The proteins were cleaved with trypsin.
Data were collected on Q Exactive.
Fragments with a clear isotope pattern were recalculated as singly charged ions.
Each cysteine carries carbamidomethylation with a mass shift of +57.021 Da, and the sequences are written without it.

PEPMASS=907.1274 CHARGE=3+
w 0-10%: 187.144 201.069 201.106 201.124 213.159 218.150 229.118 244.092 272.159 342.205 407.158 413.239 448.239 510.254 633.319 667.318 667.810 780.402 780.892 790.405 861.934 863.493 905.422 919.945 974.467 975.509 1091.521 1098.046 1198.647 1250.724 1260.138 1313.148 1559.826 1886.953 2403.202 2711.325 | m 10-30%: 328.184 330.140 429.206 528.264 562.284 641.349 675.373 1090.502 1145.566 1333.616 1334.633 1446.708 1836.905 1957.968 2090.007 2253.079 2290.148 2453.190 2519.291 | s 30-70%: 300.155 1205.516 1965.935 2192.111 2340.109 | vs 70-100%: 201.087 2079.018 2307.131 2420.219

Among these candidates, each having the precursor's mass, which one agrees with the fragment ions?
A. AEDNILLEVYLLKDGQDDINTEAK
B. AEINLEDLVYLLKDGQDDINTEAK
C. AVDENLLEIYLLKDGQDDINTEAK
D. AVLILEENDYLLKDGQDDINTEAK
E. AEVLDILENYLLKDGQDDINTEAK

E, that is, AEVLDILENYLLKDGQDDINTEAK. Matching b and y ions: 16 for A, 16 for B, 13 for C, 13 for D and 26 for E.

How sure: 99%
Explained peaks: 201.09 -> b2, 201.12 -> y2-NH3, 213.16 -> internal VL, 218.15 -> y2, 229.12 -> internal EV, 244.09 -> internal EN, 272.16 -> a3, 300.16 -> b3, 328.18 -> internal VLD, 342.21 -> internal EVL, 407.16 -> internal ENY, 413.24 -> b4, 448.24 -> y4, 510.25 -> b5-H2O, 528.26 -> b5, 562.28 -> y5, 641.35 -> b6, 667.32 -> y12++, 675.37 -> y6, 780.40 -> y14++, 790.41 -> y7, 861.93 -> y15++, 905.42 -> y8, 974.47 -> y17-H2O++, 1090.50 -> y10, 1145.57 -> y20-NH3++, 1205.52 -> y11, 1260.14 -> y22++, 1333.62 -> y12, 1446.71 -> y13, 1836.91 -> y16, 1965.94 -> y17, 2079.02 -> y18, 2192.11 -> y19, 2307.13 -> y20, 2403.20 -> y21-NH3, 2420.22 -> y21, 2519.29 -> y22